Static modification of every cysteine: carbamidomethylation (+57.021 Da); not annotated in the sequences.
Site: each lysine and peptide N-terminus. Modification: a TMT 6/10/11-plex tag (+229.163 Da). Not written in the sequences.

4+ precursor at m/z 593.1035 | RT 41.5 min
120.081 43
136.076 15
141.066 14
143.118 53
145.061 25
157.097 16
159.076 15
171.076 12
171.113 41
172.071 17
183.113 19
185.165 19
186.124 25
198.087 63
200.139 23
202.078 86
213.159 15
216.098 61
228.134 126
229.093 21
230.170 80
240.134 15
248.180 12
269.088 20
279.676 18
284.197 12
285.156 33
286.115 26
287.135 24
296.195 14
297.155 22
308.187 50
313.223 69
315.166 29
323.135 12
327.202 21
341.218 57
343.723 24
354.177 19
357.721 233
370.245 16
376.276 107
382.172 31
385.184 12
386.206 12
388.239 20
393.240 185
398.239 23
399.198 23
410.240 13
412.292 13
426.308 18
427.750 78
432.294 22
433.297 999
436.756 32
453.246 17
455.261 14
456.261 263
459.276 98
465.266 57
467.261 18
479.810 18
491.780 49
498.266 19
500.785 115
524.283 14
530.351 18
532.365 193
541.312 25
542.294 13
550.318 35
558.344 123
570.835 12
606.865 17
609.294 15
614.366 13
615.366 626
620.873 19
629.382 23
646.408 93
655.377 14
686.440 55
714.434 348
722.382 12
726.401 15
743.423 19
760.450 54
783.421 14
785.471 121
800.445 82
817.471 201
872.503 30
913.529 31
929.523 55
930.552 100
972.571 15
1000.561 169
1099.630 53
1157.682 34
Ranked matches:
1) GTAVGVASGAVLGGILGNNVGK | 0.50
2) GTAVGVASGAVIGGILGNNVGK | 0.50
The sequence fits with Ile and with Leu.
Peak assignments under the best match:
y1 +K 376.276
y2 +G 433.297
y3 +V 532.365
y4 +N 646.408
y5 +N 760.450
y6 +G 817.471
y7 +L 930.552
y10 +GGI 1157.682
b2 +GT 388.239
b3 +A 459.276
b4 +V 558.344
b5 +G 615.366
b6 +V 714.434
b7 +A 785.471
b8 +S 872.503
b9 +G 929.523
b10 +A 1000.561
b11 +V 1099.630
y4-NH3 629.382
y5-NH3 743.423
y6-NH3 800.445
y7-NH3 913.529
y10-NH3++ 570.835
a4 530.351
a6 686.440
a10 972.571
internal AS-H2O 141.066
internal AV-CO 143.118
internal SG 145.061
internal VG 157.097
internal AS 159.076
internal AV 171.113
internal GN 172.071
internal VL-CO 185.165
internal ASG-H2O 198.087
internal VL 213.159
internal ASG 216.098
internal AVG 228.134
internal NN 229.093
internal AVL 284.197
internal LGN 285.156
internal GNN 286.115
internal ASGA 287.135
internal GVAS 315.166
internal AVGV 327.202
internal GAVL 341.218
internal GNNV 385.184
internal ILGN 398.239
internal LGNN 399.198
cleaved tag 230.170

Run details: Source organism: Chryseobacterium sp. P567. Enzyme: trypsin. Spectra were recorded on Orbitrap Exploris 480 using HCD fragmentation.